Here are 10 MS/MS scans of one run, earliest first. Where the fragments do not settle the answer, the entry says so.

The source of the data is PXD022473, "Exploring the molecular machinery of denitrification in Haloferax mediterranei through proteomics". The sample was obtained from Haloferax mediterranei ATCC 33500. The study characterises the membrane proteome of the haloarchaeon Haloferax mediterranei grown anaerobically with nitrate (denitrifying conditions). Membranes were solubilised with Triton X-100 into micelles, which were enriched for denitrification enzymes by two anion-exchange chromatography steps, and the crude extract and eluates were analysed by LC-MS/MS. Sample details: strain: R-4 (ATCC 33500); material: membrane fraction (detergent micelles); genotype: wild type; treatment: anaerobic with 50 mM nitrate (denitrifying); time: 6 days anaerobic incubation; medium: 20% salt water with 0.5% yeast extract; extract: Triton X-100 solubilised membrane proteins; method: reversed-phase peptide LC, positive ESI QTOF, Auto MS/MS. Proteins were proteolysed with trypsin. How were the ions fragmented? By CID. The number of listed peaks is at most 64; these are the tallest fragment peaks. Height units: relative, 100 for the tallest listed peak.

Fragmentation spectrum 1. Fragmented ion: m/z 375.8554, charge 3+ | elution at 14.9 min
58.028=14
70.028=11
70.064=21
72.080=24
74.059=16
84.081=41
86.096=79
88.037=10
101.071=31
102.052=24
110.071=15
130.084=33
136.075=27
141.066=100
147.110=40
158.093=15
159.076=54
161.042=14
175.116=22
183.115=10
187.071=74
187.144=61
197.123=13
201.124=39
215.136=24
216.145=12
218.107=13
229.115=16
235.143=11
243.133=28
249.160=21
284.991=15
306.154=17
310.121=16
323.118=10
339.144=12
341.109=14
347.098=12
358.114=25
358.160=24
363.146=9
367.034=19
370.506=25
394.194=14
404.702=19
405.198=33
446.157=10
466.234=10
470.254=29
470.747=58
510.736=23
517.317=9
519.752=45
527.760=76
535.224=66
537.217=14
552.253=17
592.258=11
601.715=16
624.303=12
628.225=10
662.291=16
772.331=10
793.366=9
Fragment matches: y1 +K (147.110), y1++ (74.059), y8++ (470.254), y9++ +D (527.760), b2 +AD (187.071), y1-NH3 (130.084), y2-NH3 (201.124), y7-H2O++ (404.702), y7-NH3++ (405.198), b6-H2O (662.291), a2 (159.076), internal-DLE (358.160), immonium V (72.080), immonium K-NH3 (84.081), immonium L/I (86.096), immonium H (110.071)
Best candidate: ADLENHEVAK
P(correct): 85%
Competing matches: anything else, probability 15%
From protein: ABC transporter substrate-binding protein (HFX_1687, I3R583); Organism: Haloferax mediterranei; Residues whose order the peaks leave open: L3-A9

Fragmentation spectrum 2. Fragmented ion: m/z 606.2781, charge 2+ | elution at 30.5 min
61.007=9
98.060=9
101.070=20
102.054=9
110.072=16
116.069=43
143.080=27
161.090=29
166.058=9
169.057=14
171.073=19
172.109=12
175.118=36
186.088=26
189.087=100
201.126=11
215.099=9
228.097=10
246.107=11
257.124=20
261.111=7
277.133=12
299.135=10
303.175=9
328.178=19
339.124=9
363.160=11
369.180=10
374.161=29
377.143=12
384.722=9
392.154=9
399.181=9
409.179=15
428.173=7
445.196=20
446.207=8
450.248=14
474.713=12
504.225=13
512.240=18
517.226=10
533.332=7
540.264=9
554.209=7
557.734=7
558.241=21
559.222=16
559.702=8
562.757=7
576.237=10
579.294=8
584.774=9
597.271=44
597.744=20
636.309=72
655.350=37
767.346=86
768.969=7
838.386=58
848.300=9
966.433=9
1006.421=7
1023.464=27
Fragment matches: y1 +R (175.118), y2 +Q (303.175), y3 +F (450.248), y4 +E (579.294), y5 +G (636.309), y6 +M (767.346), y7 +A (838.386), y8 +Q (966.433), y9 +G (1023.464), y9++ (512.240), y10++ +T (562.757), b2 +ST (189.087), b3 +G (246.107), b4 +Q (374.161), b5 +A (445.196), b6 +M (576.237), y8-H2O++ (474.713), y9-NH3 (1006.421), b2-H2O (171.073), b3-H2O (228.097), b5-NH3 (428.173), b6-H2O (558.241), b6-NH3 (559.222), a2 (161.090), precursor-H2O++ (597.271), internal-GQA (257.124), immonium Q (101.070), immonium E (102.054)
Best candidate: STGQAMGEFQR
P(correct): 99%
Competing matches: none in contention
From protein: Sec-independent protein translocase protein TatA (tatAE, I3R3S7); Organism: Haloferax mediterranei; Residues whose order the peaks leave open: none

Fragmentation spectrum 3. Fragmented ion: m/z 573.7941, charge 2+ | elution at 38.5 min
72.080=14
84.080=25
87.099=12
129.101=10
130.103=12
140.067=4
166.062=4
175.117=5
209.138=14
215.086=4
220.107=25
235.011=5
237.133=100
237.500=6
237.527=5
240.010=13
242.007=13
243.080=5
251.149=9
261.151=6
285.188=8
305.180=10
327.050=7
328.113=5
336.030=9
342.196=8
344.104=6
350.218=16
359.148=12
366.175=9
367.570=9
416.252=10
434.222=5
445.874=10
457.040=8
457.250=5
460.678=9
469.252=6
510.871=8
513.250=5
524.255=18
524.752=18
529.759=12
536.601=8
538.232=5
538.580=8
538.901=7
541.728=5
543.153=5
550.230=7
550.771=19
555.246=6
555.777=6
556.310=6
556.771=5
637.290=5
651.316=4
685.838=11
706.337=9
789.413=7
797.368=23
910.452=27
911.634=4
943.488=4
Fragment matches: y3 +TGK (305.180), y4 +E (434.222), y7 +FDT (797.368), y8 +L (910.452), y9++ +H (524.255), b2 +VH (237.133), b3 +L (350.218), y1-H2O (129.101), a2 (209.138), immonium V (72.080), immonium K-NH3 (84.080), y9++ isotope (524.752)
Best candidate: VHLFDTETGK
P(correct): 99%
Competing matches: none in contention
From protein: ABC-type D-xylose/L-arabinose transporter (malK, I3R823); Organism: Haloferax mediterranei; Residues whose order the peaks leave open: F4-T6, T8-K10

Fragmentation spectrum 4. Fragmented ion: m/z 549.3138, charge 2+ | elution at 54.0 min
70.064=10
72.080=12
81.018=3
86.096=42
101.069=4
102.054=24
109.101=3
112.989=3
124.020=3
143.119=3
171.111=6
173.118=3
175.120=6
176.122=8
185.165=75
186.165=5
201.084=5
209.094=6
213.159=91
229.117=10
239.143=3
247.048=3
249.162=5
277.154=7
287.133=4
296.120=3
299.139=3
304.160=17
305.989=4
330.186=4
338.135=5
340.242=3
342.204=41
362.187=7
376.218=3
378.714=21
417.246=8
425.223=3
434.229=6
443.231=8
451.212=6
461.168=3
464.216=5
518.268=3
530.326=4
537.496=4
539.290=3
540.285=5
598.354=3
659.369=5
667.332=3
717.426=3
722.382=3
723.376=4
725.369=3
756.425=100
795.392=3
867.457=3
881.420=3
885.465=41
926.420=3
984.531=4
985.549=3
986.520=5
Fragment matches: y1 +R (175.120), y2 +E (304.160), y3 +I (417.246), y4 +L (530.326), y5 +E (659.369), y5++ (330.186), y6 +P (756.425), y6++ (378.714), y7 +E (885.465), y7++ (443.231), y8 +V (984.531), b2 +IV (213.159), b3 +E (342.204), y2-NH3 (287.133), y7-H2O (867.457), y7-H2O++ (434.229), a2 (185.165), internal-VE (229.117), immonium P (70.064), immonium V (72.080), immonium L/I (86.096), immonium E (102.054)
Best candidate: IVEPELIER
P(correct): 99%
Competing matches: none in contention
Residues whose order the peaks leave open: none

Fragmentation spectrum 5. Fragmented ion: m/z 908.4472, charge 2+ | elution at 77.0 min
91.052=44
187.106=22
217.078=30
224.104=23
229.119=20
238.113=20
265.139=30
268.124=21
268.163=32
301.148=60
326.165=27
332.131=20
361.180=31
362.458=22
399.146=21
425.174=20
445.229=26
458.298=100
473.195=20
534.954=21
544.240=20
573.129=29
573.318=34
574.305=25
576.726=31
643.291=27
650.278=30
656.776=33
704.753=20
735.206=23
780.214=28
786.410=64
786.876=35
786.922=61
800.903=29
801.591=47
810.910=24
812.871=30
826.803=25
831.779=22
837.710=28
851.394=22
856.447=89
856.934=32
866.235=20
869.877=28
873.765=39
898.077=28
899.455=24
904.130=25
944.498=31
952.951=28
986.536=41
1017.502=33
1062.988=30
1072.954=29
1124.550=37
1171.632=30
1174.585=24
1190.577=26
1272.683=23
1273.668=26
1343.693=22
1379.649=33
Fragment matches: y4 (458.298), y5 +D (573.318), y11 (1171.632), y12 +T (1272.683), y13 +A (1343.693), b2 +TD (217.078), b6 (473.195), b7 +A (544.240), precursor-H2O++ (899.455)
Best candidate: TDGGAAATEVAADLDPLTK
P(correct): 90%
Competing matches: none in contention
From protein: Aconitate hydratase (acnA, I3R1X8); Organism: Haloferax mediterranei; Residues whose order the peaks leave open: T1-D2, G3-A6, E9-L14, P16-K19

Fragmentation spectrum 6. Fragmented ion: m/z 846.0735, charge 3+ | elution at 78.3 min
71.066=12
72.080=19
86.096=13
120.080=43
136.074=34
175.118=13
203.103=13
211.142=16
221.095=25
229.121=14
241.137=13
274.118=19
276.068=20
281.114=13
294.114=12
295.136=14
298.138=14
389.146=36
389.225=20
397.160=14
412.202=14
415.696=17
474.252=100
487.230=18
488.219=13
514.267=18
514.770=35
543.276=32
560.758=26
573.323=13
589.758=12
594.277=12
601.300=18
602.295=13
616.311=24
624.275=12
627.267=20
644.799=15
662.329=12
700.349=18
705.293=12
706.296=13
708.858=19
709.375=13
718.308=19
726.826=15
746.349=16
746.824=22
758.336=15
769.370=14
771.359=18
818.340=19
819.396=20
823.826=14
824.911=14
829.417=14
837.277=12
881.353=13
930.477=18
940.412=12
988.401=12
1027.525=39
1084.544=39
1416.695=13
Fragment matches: y4 (474.252), y5 +V (573.323), y8 +IED (930.477), y9 +P (1027.525), y9++ (514.267), y10 +G (1084.544), y11++ +F (616.311), y13 +GQ (1416.695), y13++ (708.858), b2 +ID (229.121), b3 +C(cam) (389.146), b5 +LV (601.300), b9-NH3 (940.412), internal-C(cam)LVN (487.230), internal-DC(cam)LV (488.219), immonium V (72.080), immonium L/I (86.096), immonium F (120.080), immonium Y (136.074)
Best candidate: IDC(cam)LVNNAGYGQFGPIEDVPTEK
P(correct): 90%
Competing matches: none in contention
From protein: SDR family oxidoreductase (yusZ4, I3R2E7); Organism: Haloferax mediterranei; Residues whose order the peaks leave open: I1-D2, L4-V5, N6-Y10, G11-Q12, I16-D18, P20-K23

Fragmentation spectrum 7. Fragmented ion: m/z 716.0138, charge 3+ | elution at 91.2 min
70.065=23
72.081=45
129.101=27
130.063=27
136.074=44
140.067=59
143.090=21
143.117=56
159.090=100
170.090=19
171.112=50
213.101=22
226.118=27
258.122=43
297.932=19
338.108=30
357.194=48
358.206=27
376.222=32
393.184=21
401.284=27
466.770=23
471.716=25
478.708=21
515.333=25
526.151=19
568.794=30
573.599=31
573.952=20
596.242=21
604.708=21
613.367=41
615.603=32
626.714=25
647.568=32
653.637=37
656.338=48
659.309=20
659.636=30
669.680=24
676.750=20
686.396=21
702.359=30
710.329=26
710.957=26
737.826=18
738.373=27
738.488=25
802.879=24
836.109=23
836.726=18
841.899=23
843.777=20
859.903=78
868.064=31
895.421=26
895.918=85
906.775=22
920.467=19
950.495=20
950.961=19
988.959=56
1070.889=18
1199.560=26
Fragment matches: y3 +LLR (401.284), y5 +PD (613.367), y11++ (656.338), y14++ +DEY (859.903), y15++ +A (895.421), y16+++ +W (659.309), b2 +AV (171.112), b3 +W (357.194), a2 (143.117), precursor-NH3+++ (710.329), immonium P (70.065), immonium V (72.081), immonium Y (136.074), immonium W (159.090)
Best candidate: AVWADEYLDEGFHPDLLR
P(correct): 90%
Competing matches: none in contention
From protein: Methionine--tRNA ligase (metG, I3R2P1); Organism: Haloferax mediterranei; Residues whose order the peaks leave open: A1-V2, D5-Y7, L8-H13, P14-D15, L16-R18

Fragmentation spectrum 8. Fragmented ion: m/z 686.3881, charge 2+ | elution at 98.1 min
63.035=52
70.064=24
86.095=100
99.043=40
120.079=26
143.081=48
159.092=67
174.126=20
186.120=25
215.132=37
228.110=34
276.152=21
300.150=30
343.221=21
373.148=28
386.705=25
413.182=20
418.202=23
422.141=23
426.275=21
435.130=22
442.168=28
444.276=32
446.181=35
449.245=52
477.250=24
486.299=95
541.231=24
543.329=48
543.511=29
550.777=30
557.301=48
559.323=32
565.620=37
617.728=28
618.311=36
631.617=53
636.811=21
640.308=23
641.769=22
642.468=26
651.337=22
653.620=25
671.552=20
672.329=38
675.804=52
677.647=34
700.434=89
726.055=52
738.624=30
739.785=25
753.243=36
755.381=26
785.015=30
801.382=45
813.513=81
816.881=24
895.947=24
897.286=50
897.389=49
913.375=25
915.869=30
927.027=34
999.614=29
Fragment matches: y4 (486.299), y6 +TL (700.434), y7 +L (813.513), y9 +SV (999.614), b3 +DAW (373.148), b6 +SVL (672.329), b4-H2O (442.168), b5-H2O (541.231), immonium P (70.064), immonium L/I (86.095), immonium W (159.092)
Best candidate: DAWSVLTLPTIR
P(correct): 90%
Competing matches: none in contention
Residues whose order the peaks leave open: D1-W3, S4-V5, T7-L8, P9-R12

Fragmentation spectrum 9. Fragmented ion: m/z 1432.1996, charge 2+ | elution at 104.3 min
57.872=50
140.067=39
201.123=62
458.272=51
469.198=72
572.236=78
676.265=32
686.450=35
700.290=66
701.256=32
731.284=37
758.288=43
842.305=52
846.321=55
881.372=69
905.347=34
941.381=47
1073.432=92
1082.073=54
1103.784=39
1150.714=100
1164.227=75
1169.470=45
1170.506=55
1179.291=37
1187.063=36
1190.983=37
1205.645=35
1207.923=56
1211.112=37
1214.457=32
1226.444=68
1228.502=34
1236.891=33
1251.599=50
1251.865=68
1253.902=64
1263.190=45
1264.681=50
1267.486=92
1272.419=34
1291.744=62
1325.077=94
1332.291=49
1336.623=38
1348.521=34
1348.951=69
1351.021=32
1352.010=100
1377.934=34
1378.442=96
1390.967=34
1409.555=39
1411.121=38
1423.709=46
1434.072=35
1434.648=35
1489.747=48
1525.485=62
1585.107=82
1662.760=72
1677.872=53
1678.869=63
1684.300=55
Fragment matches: y10 (1205.645), y14 (1677.872), y19++ (1082.073), b8 (758.288), b11 +SID (1073.432), b10-NH3 (941.381), a2 (201.123), y14 isotope (1678.869)
Best candidate: DLNGDDAGSIDLPEVFETAYRPDLIK
P(correct): 60%
Competing matches: anything else, probability 40%

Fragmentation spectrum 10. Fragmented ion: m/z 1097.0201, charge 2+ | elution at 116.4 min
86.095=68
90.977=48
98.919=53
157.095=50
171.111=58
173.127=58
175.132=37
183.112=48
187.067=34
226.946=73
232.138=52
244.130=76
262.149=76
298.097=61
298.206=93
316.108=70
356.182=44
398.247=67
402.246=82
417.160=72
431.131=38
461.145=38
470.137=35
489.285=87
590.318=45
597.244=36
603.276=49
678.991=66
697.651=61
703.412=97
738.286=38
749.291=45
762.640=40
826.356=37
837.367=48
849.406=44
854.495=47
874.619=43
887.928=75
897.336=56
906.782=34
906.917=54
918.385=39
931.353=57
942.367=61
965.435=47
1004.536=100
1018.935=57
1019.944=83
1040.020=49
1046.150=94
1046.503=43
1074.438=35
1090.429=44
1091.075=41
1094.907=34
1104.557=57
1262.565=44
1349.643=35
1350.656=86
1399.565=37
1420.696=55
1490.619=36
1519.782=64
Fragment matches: y2 +GR (232.138), y4 +AV (402.246), y5 +S (489.285), y6 +T (590.318), y7 +L (703.412), y10 +DSV (1004.536), y13 +DMV (1349.643), y14 +A (1420.696), y15 +V (1519.782), b2 +GV (157.095), b11 (1090.429), b15 (1490.619), b9-H2O (826.356), internal-DDSV (417.160), immonium L/I (86.095)
Best candidate: GVAEDDSVADMVDSVLTSAVGR
P(correct): 90%
Competing matches: none in contention
From protein: Flavin-dependent dehydrogenase (ydiS, I3R859); Organism: Haloferax mediterranei; Residues whose order the peaks leave open: G1-V2, A3-S7, D10-M11, D13-V15, A19-V20, G21-R22